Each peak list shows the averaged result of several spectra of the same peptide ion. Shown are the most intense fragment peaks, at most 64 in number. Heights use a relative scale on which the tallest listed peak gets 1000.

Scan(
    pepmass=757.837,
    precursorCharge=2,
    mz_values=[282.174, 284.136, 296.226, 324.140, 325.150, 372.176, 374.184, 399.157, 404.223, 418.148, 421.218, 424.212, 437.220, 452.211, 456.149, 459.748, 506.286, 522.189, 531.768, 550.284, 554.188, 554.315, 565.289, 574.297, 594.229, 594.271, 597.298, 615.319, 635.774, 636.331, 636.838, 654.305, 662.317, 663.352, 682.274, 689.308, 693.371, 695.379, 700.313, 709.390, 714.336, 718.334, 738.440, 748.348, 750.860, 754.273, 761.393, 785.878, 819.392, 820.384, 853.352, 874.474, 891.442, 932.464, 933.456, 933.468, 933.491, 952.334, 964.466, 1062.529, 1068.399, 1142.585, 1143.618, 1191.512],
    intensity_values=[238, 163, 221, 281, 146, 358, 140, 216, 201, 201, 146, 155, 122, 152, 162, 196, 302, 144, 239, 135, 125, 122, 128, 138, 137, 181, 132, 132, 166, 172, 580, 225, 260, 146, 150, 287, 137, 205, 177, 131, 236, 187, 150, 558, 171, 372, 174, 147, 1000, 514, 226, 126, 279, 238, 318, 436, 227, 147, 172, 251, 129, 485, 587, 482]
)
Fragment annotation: b2 (324.140), y7-NH3 2+ (437.220), b4 (554.188), y5 (662.317), y11 2+ (689.308), b6 (754.273), y6 (761.393), b7 (853.352), y10 (1191.512)
Leading candidate: HWDDAEVFNPER
Match confidence: 90%
Chemical formula: C67H91N19O22 | Explained intensity: 15% | Backbone bonds with an ion: 5 of 11 | Order taken from the database: A5-E6, F8-R12

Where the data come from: Organism of origin: Zea mays. Fragmented using CID.